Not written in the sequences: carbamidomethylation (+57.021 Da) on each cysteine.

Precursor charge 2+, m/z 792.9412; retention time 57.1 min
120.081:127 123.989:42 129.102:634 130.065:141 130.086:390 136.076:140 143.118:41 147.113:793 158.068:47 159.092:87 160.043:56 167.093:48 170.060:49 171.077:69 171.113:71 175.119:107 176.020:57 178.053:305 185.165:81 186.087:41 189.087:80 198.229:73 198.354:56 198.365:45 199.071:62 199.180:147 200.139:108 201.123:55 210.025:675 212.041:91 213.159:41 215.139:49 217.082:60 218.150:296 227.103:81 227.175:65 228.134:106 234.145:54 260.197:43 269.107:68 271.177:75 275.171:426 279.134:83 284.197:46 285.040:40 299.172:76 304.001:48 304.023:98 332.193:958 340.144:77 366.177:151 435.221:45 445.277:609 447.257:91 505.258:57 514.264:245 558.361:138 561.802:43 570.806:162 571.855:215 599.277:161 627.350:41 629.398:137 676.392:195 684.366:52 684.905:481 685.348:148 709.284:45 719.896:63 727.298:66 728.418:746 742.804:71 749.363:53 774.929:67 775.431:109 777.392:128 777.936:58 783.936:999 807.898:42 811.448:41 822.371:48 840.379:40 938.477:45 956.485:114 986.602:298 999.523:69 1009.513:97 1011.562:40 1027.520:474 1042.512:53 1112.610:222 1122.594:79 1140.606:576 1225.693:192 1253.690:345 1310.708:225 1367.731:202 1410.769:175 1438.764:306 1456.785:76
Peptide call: ESPERPFLAILGGAK
Confidence: 0.99
Modified residues: none
Calculated monoisotopic mass: 1583.8671 Da
Mass error: +0.4 ppm
Share of listed intensity explained: 74%
Cleavages seen: 11 of 14
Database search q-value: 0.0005
Measured neutral mass: 1583.868 Da
Peaks accounted for: 147.113 -> y1, 218.150 -> y2, 275.171 -> y3, 332.193 -> y4, 445.277 -> y5, 558.361 -> y6, 629.398 -> y7, 986.602 -> y10, 571.855 -> y11(2+), 684.905 -> y13(2+), 728.418 -> y14(2+), 217.082 -> b2, 599.277 -> b5, 956.485 -> b8, 1027.520 -> b9, 514.264 -> b9(2+), 1140.606 -> b10, 570.806 -> b10(2+), 1253.690 -> b11, 627.350 -> b11(2+), 1310.708 -> b12, 1367.731 -> b13, 684.366 -> b13(2+), 1438.764 -> b14, 129.102 -> y1-H2O, 130.086 -> y1-NH3, 200.139 -> y2-H2O, 201.123 -> y2-NH3, 676.392 -> y13-NH3(2+), 199.071 -> b2-H2O, 938.477 -> b8-H2O, 1009.513 -> b9-H2O, 505.258 -> b9-H2O(2+), 1122.594 -> b10-H2O, 561.802 -> b10-H2O(2+), 189.087 -> a2, 999.523 -> a9, 1112.610 -> a10, 1225.693 -> a11, 1410.769 -> a14, 783.936 -> p-H2O(2+), 143.118 -> internal LG-CO, 171.113 -> internal LG, 186.087 -> internal GGA, 199.180 -> internal IL-CO, 227.103 -> internal PE, 227.175 -> internal IL, 228.134 -> internal LGG, 284.197 -> internal ILG, 299.172 -> internal LGGA, 120.081 -> immonium F

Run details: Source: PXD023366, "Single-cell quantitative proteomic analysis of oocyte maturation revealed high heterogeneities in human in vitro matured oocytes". The sample analysed here came from Homo sapiens. Sample details: material: oocyte (single cell); time: metaphase II; treatment: in vitro maturation. Digested with trypsin. MS2 spectra: HCD, acquired on Q Exactive HF.